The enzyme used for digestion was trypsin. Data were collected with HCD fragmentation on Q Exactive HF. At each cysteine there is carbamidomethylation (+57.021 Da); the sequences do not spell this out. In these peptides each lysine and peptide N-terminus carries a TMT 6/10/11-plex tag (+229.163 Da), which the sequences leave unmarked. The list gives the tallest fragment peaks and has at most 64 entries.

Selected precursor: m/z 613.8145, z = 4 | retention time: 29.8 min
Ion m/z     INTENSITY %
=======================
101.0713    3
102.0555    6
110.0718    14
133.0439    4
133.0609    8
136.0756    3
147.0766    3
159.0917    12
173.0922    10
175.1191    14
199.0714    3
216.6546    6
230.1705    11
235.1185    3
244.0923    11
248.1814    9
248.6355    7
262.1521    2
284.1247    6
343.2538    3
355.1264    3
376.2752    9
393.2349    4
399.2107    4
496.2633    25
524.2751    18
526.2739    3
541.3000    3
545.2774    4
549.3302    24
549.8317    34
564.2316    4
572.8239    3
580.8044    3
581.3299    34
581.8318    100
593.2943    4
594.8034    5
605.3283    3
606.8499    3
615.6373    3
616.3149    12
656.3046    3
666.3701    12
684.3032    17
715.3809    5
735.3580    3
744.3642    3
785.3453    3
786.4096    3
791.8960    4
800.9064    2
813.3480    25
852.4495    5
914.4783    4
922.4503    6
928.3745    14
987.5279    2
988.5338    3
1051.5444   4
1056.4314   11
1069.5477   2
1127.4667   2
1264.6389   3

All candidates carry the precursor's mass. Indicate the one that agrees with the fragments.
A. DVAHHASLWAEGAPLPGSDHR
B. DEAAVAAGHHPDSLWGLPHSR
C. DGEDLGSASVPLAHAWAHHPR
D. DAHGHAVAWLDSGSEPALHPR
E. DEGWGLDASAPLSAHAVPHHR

Final answer: B, DEAAVAAGHHPDSLWGLPHSR.

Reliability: 99%
Fragment assignments: 496.2633 -> y4, 175.1191 -> y1, 110.0718 -> H immonium, 666.3701 -> y6, 616.3149 -> b4, 159.0917 -> W immonium, 230.1705 -> cleaved tag, 248.6355 -> y4^2, 922.4503 -> b16^2, 102.0555 -> E immonium, 594.8034 -> b10^2, 852.4495 -> y7, 715.3809 -> b5, 545.2774 -> b3, 914.4783 -> b8, 399.2107 -> y3, 791.8960 -> b14-H2O^2, 1051.5444 -> b9, 735.3580 -> b13-H2O^2, 656.3046 -> internal PDSLWG, 1264.6389 -> y11, 744.3642 -> b13^2, 526.2739 -> b9^2, 800.9064 -> b14^2, 262.1521 -> y2